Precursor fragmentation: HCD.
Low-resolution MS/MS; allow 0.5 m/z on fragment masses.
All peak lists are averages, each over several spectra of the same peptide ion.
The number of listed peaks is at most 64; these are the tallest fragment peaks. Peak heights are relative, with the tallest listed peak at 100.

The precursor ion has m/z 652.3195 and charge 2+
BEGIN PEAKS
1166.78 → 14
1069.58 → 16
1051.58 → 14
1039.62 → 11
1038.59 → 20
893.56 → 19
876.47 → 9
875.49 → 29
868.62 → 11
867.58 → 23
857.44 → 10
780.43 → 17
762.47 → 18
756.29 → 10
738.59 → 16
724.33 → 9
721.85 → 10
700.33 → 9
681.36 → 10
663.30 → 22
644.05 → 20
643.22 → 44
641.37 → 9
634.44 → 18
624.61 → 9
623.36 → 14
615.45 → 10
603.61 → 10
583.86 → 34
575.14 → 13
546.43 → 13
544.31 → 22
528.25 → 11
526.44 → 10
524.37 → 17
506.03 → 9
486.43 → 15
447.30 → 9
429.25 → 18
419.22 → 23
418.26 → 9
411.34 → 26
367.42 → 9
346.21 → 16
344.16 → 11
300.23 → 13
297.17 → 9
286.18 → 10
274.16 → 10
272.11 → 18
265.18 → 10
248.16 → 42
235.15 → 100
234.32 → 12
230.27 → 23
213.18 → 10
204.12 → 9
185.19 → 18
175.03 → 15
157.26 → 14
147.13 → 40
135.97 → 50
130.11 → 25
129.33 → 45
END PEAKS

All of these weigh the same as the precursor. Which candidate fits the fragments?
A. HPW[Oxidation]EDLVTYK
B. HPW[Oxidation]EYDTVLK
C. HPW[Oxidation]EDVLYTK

Option C. b and y ion matches: 12 for A, 8 for B and 16 for C.

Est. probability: 0.99
Interpreted peaks:
235.15  b2
135.97  imm(Y)
643.22  p-H2O²⁺
248.16  y2
147.13  y1
583.86  y9²⁺
875.49  b7-H2O
411.34  y3
419.22  b3-H2O
230.27  y2-H2O
867.58  y7
663.30  b5-H2O
1038.59  b8-H2O
893.56  b7
762.47  b6-H2O
524.37  y4
780.43  b6
738.59  y6
1069.58  y8
1051.58  y8-H2O
1166.78  y9
623.36  y5
1039.62  b8-H2O 13C
868.62  y7 13C
681.36  b5
876.47  b7-H2O 13C